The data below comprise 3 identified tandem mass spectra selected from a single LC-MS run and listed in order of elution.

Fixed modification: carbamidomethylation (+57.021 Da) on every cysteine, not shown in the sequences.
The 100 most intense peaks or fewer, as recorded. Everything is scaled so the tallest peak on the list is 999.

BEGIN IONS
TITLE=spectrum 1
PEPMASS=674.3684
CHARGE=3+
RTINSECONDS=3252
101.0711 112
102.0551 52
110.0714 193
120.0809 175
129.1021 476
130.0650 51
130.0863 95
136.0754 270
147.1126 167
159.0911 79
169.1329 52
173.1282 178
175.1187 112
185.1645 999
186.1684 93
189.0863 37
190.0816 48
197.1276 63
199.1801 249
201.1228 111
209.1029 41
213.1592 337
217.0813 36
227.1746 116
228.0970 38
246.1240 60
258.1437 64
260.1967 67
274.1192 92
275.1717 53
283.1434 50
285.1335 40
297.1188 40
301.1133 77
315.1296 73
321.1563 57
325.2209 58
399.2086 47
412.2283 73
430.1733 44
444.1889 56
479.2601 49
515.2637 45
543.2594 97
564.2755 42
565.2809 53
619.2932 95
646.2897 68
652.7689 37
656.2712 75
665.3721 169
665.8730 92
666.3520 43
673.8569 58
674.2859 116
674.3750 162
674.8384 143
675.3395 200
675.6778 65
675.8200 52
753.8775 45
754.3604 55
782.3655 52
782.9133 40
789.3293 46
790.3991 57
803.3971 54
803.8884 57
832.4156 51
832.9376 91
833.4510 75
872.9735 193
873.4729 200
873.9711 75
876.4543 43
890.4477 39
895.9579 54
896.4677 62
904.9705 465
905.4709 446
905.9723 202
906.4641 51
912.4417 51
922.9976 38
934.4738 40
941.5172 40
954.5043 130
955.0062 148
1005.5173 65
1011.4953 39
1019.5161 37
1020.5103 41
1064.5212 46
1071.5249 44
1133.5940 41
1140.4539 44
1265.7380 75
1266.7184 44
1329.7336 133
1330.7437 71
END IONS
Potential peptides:
* IVGSTSFPVKAYVM(+15.99)LHQK, 99%
Calculated mass: 2020.0816 Da
Bonds covered: 11 of 17
Peak labels: 147.11 y1, 275.17 y2, 412.23 y3, 934.47 y7, 1005.52 y8, 1133.59 y9, 1329.73 y11, 665.37 y11++, 832.94 y14++, 876.45 y15++, 904.97 y16++, 954.50 y17++, 213.16 b2, 129.10 y1-H2O, 130.09 y1-NH3, 258.14 y2-NH3, 941.52 y8-CH4SO, 1265.74 y11-CH4SO, 872.97 y16-CH4SO++, 895.96 y16-H2O++, 185.16 a2, 169.13 int. PV-CO, 189.09 int. ST, 197.13 int. PV, 325.22 int. PVK, 101.07 imm(Q), 110.07 imm(H), 120.08 imm(F), 136.08 imm(Y), 186.17 a2 iso1, 665.87 y11++ iso1, 873.47 y16-CH4SO++ iso1, 873.97 y16-CH4SO++ iso2, 896.47 y16-H2O++ iso1, 905.47 y16++ iso1, 905.97 y16++ iso2, 955.01 y17++ iso1, 1330.74 y11 iso1

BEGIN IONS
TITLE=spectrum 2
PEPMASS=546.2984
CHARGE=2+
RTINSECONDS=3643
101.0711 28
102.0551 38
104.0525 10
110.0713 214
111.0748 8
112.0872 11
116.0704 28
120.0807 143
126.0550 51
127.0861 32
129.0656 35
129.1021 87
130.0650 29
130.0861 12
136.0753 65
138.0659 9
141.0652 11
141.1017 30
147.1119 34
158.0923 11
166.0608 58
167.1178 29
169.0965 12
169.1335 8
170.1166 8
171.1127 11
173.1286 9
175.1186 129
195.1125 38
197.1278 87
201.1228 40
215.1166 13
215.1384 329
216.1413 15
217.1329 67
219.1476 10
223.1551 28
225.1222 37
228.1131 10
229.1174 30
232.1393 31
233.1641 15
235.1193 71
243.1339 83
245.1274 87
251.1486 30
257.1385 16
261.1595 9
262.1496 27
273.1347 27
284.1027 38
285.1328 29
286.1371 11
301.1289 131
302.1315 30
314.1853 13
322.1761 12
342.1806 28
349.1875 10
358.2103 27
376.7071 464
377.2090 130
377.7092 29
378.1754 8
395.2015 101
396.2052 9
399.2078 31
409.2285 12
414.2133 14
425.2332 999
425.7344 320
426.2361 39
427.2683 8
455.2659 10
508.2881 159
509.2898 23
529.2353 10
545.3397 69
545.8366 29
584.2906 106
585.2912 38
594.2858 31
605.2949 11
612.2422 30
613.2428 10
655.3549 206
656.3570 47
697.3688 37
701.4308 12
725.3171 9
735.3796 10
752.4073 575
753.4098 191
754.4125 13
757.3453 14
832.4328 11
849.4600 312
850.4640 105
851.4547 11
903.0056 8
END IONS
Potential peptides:
* ELPPFIYGR, 99%
Calculated mass: 1090.5811 Da
Bonds covered: 7 of 8
Peak labels: 175.12 y1, 232.14 y2, 395.20 y3, 508.29 y4, 655.35 y5, 752.41 y6, 376.71 y6++, 849.46 y7, 425.23 y7++, 243.13 b2, 158.09 y1-NH3, 215.12 y2-NH3, 378.18 y3-NH3, 735.38 y6-NH3, 832.43 y7-NH3, 225.12 b2-H2O, 322.18 b3-H2O, 102.06 a1, 215.14 a2, 167.12 int. PP-CO, 195.11 int. PP, 217.13 int. PF-CO, 233.16 int. FI-CO, 245.13 int. PF, 261.16 int. FI, 342.18 int. PPF, 358.21 int. PFI, 455.27 int. LPPF, 112.09 imm(R-NH3), 120.08 imm(F), 136.08 imm(Y), 216.14 a2 iso1, 377.21 y6++ iso1, 377.71 y6++ iso2, 396.21 y3 iso1, 425.73 y7++ iso1, 426.24 y7++ iso2, 509.29 y4 iso1, 656.36 y5 iso1, 753.41 y6 iso1, 754.41 y6 iso2, 850.46 y7 iso1

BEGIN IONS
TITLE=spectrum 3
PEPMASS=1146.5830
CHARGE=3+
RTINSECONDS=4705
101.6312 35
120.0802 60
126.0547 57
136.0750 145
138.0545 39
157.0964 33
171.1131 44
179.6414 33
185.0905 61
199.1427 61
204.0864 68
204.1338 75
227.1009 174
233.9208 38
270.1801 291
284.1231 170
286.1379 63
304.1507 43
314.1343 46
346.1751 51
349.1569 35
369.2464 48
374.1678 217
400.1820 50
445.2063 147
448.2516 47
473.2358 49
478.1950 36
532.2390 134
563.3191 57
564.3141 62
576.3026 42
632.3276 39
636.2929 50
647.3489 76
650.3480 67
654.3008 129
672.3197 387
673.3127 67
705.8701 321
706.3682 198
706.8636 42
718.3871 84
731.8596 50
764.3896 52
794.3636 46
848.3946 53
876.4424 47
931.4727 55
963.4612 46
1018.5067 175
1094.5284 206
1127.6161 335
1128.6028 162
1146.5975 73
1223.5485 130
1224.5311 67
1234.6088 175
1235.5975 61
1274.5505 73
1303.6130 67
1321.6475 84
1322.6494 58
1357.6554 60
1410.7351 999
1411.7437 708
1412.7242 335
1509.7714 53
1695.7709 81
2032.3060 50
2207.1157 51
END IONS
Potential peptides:
* TTTPPSSPPPTAVSPEFAYVPADPAQLAAQMLGK, 90%
Calculated mass: 3436.7225 Da
Bonds covered: 13 of 33
Peak labels: 204.13 y2, 448.25 y4, 576.30 y5, 647.35 y6, 718.39 y7, 1127.62 y11, 564.31 y11++, 1410.74 y14, 705.87 y14++, 1509.77 y15, 304.15 b3, 672.32 b7, 963.46 b10, 1234.61 b13, 1321.65 b14, 185.09 b2-H2O, 286.14 b3-H2O, 654.30 b7-H2O, 848.39 b9-H2O, 171.11 int. AV, 227.10 int. PE, 284.12 int. PAD, 314.13 int. SPE, 374.17 int. PEF, 445.21 int. PEFA, 563.32 int. PPPTAV, 120.08 imm(F), 136.08 imm(Y), 706.37 y14++ iso1, 706.86 y14++ iso2, 1322.65 b14 iso1, 1411.74 y14 iso1

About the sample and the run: Organism: Homo sapiens. Sample details: material: ejaculated spermatozoa. Digestion protease: trypsin. The fragments were produced by HCD.